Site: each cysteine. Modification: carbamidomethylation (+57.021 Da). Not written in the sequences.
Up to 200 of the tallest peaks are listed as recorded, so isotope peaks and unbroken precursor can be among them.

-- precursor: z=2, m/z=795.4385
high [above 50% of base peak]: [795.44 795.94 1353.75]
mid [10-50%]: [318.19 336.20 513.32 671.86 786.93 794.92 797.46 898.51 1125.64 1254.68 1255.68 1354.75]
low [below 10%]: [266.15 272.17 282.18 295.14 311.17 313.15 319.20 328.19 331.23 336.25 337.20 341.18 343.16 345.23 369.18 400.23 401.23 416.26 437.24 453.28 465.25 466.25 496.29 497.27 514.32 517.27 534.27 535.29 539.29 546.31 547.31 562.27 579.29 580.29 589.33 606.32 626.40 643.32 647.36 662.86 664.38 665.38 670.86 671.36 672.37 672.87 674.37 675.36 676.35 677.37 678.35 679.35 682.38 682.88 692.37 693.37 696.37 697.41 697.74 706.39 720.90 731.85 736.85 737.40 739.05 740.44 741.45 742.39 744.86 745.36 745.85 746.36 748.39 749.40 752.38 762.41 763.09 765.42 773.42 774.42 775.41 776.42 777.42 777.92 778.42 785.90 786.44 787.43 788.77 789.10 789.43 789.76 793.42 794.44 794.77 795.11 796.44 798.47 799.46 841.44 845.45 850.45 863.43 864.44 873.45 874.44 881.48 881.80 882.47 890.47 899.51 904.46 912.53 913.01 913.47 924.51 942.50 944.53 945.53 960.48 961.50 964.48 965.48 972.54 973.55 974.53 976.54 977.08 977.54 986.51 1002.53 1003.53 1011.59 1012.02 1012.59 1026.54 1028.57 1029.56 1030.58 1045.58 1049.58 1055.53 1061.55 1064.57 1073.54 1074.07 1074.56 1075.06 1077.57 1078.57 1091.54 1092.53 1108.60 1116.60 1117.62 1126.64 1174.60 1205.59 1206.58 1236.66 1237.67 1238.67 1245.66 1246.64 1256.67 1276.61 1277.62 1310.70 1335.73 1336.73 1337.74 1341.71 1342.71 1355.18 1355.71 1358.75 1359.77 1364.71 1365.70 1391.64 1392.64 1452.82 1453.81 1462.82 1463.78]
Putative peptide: HVVENLTGNLPALGR
Assignment confidence: firm
Mods: none; Formula: C69H116N22O21; Calculated monoisotopic mass: 1588.8685 Da; Error: -3.8 ppm; Matched intensity: 75%; Bond coverage: 13 of 14; Order taken from the database: G14-R15
Fragment assignments: 795.44 = p++; 1353.75 = y(13); 795.94 = p++ M+1; 1354.75 = y(13) M+1; 1254.68 = y(12); 898.51 = y(9); 513.32 = y(5); 318.19 = b(3)-H2O; 1125.64 = y(11); 786.93 = p-NH3++; 797.46 = y(8); 336.20 = b(3); 1255.68 = y(12) M+1; 692.37 = b(6); 1452.82 = y(14); 1011.59 = y(10); 1077.57 = b(10); 899.51 = y(9) M+1; 465.25 = b(4); 796.44 = p++ M+2; 671.36 = b(13)-NH3++; 1126.64 = y(11) M+1; 786.44 = p-H2O++; 1453.81 = y(14) M+1; 787.43 = p-NH3++ M+1; 579.29 = b(5); 626.40 = y(6); 964.48 = b(9); 1336.73 = y(13)-NH3; 798.47 = y(8) M+1; 514.32 = y(5) M+1; 793.42 = b(7); 664.38 = a(6); 1078.57 = b(10) M+1; 775.41 = b(7)-H2O; 1012.59 = y(10) M+1; 562.27 = b(5)-NH3; 740.44 = y(7); 693.37 = b(6) M+1; 345.23 = y(3); 1236.66 = y(12)-H2O; 319.20 = b(3)-H2O M+1; 776.42 = b(7)-H2O M+1; 580.29 = b(5) M+1; 1342.71 = b(13)-NH3 M+1; 1108.60 = y(11)-NH3; 1237.67 = y(12)-H2O M+1; 1245.66 = b(12); 674.37 = b(6)-H2O; 496.29 = y(5)-NH3; 416.26 = y(4); 881.48 = y(9)-NH3; 1337.74 = y(13)-NH3 M+1; 539.29 = b(10)++; 1341.71 = b(13)-NH3; 850.45 = b(8); 741.45 = y(7) M+1; 965.48 = b(9) M+1; 1358.75 = b(13); 1238.67 = y(12)-H2O M+2; 1049.58 = a(10); 466.25 = b(4) M+1; 1335.73 = y(13)-H2O; 282.18 = internal-LPA; 328.19 = y(3)-NH3; 343.16 = internal-VEN; 799.46 = y(8) M+2; 765.42 = a(7)

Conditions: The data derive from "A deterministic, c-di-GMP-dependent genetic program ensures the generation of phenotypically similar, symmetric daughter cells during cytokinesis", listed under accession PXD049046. This sample is of Myxococcus xanthus origin. The protease here was trypsin. The peptide ions were fragmented by HCD; the mass spectrometer was Orbitrap Exploris 480.